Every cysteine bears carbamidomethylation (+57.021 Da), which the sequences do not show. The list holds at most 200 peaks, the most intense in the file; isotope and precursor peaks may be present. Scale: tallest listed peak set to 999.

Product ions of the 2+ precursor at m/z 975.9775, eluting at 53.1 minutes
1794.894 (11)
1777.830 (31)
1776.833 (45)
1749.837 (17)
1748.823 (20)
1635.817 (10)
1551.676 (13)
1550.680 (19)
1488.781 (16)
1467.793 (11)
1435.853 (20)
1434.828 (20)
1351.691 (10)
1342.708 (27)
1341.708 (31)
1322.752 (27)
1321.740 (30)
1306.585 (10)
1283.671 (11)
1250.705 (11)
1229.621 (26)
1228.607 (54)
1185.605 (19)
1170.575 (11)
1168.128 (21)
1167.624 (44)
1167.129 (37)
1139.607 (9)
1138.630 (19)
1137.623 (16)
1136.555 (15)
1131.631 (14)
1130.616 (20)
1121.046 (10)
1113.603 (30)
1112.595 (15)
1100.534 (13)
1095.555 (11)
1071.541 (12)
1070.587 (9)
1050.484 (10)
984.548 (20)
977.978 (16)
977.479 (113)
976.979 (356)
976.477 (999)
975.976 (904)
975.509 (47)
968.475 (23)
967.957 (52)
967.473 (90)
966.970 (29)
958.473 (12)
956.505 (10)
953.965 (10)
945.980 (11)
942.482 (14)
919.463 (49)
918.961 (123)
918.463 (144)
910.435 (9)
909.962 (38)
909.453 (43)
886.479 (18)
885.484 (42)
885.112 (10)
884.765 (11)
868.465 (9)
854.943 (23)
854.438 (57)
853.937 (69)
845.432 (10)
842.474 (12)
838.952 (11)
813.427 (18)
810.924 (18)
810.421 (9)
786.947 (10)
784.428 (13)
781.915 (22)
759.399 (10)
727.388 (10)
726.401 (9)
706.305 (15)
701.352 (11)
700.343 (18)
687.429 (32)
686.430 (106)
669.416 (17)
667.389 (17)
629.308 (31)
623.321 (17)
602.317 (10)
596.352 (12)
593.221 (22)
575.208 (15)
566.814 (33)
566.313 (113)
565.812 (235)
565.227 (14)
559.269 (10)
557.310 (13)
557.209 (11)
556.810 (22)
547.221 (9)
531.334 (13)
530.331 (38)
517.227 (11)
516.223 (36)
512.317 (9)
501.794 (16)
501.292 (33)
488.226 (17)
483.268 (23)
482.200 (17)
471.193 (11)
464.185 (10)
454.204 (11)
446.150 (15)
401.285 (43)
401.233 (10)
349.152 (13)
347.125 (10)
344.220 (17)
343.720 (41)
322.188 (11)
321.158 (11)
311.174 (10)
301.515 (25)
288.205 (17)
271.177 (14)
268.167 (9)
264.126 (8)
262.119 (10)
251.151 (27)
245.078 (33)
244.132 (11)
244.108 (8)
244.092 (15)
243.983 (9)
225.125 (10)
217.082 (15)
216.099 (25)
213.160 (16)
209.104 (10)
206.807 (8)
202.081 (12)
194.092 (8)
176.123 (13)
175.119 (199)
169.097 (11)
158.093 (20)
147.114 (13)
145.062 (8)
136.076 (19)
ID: DESGGFIDEVTDREILR
Confidence: 0.99
Calculated monoisotopic mass: 1949.9330 Da
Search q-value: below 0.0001
Order not fixed by the main ion series: V10-D12
Peak labels:
145.06  internal SG
158.09  y1-NH3
175.12  y1
176.12  y1 iso1
202.08  internal SGG
217.08  a2
245.08  b2
262.12  internal GGF
271.18  y2-NH3
288.21  y2
349.15  internal SGGF
401.29  y3
446.15  b5
501.29  y8++
501.79  y8++ iso1
512.32  y4-H2O
530.33  y4
531.33  y4 iso1
556.81  y9-H2O++
557.31  y9-H2O++ iso1
565.23  a6
565.81  y9++
566.31  y9++ iso1
566.81  y9++ iso2
575.21  b6-H2O
593.22  b6
623.32  y10++
686.43  y5
687.43  y5 iso1
706.31  b7
781.92  y13++
784.43  y6-NH3
810.42  y14++
845.43  y15-NH3++
853.94  y15++
854.44  y15++ iso1
854.94  y15++ iso2
885.48  y7-NH3
886.48  y7-NH3 iso1
909.45  y16-H2O++
909.96  y16-H2O++ iso1
918.46  y16++
918.96  y16++ iso1
919.46  y16++ iso2
966.97  precursor-H2O++
967.47  precursor-NH3++
975.98  precursor++
976.48  precursor++ iso1
976.98  precursor++ iso2
977.48  precursor++ iso3
984.55  y8-NH3
1112.60  y9-H2O
1113.60  y9-NH3
1130.62  y9
1228.61  y10-NH3
1229.62  y10-NH3 iso1
1341.71  y11-NH3
1342.71  y11-NH3 iso1
1488.78  y12-NH3
1550.68  b14
1551.68  b14 iso1
1776.83  b16
1777.83  b16 iso1

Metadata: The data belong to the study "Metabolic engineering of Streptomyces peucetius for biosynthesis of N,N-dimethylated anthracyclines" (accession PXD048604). Organism of origin: Streptomyces peucetius subsp. caesius. The protease here was trypsin. Instrument: Q Exactive HF; fragmentation: HCD.